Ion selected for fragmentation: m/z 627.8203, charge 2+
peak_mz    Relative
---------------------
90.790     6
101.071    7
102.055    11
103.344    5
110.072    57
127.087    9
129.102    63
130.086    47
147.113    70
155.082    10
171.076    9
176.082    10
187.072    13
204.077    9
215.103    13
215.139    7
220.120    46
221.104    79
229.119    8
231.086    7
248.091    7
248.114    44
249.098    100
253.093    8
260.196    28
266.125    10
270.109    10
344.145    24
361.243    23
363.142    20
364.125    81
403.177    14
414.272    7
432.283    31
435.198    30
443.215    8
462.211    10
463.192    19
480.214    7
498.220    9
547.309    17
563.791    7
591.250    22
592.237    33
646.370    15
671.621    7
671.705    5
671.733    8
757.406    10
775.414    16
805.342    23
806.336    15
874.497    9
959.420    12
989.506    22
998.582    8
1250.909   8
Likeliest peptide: QHDVEVDATLK (high, 99%)
Mods: none | Calculated monoisotopic mass: 1253.6252 Da | Mass error: +0.7 ppm | Explained intensity: 77% | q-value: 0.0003 | Order taken from the database: none
Interpreted peaks: 147.113 y1 +K | 260.196 y2 +L | 361.243 y3 +T | 432.283 y4 +A | 547.309 y5 +D | 646.370 y6 +V | 775.414 y7 +E | 874.497 y8 +V | 989.506 y9 +D | 563.791 y10++ +H | 266.125 b2 +QH | 480.214 b4 +DV | 498.220 b9++ | 129.102 y1-H2O | 130.086 y1-NH3 | 414.272 y4-H2O | 757.406 y7-H2O | 248.114 b2-H2O | 249.098 b2-NH3 | 363.142 b3-H2O | 364.125 b3-NH3 | 462.211 b4-H2O | 463.192 b4-NH3 | 591.250 b5-H2O | 592.237 b5-NH3 | 805.342 b7-H2O | 806.336 b7-NH3 | 403.177 b7-H2O++ | 101.071 a1 | 187.072 int. DA | 215.103 int. DV | 215.139 int. TL | 229.119 int. VE | 253.093 int. HD | 344.145 int. DVE | 443.215 int. DVEV | 102.055 immonium E | 110.072 immonium H

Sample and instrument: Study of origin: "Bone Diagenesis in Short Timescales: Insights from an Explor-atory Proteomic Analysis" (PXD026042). The sample under study is from Rattus rattus. Experimental condition: material: limb bone; extract: acid-insoluble guanidine hydrochloride extract. Protein cleavage by trypsin. Instrument used: Q Exactive HF.